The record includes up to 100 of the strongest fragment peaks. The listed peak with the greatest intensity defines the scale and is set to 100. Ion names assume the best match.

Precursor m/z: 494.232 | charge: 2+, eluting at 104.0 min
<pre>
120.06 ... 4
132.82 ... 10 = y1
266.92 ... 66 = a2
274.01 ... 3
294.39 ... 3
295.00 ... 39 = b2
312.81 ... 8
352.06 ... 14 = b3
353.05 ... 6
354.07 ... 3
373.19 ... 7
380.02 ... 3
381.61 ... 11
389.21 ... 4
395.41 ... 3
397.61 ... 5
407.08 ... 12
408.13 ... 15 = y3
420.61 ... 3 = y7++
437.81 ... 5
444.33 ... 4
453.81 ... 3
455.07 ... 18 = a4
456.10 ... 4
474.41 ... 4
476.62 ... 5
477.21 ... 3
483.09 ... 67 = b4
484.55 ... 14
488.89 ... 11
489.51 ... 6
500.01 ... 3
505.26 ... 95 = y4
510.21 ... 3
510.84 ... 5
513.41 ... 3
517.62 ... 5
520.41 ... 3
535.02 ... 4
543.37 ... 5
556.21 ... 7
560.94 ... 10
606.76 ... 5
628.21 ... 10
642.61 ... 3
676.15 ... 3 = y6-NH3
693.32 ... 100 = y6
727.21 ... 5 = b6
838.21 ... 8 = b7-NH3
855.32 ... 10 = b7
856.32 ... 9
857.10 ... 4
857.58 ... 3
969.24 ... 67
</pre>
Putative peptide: FFGMPFKN
Match confidence: 0.99
Other candidates: -
Molecular formula: C49H66N10O10S; Intensity explained: 62%; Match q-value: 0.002; Protein match: Large ribosomal subunit protein uL5 (rplE, K0NNM7); Position in protein: 172-179; Species: Desulfobacula toluolica; Neutral mass: 986.449 Da; Residues whose order the peaks leave open: none

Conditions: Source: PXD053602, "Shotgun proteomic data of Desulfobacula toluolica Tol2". Species: Desulfobacula toluolica Tol2. The study compares proteomes of the sulfate-reducing bacterium Desulfobacula toluolica Tol2 grown on different organic substrates, as part of a comparative proteogenomic analysis of six Desulfobacteraceae members. Soluble proteins were analysed by gel-free shotgun proteomics for each substrate condition. Peptides were generated by digestion with trypsin. Data were collected on Bruker Daltonics amaZon series. Fragment tolerance: 0.5 m/z.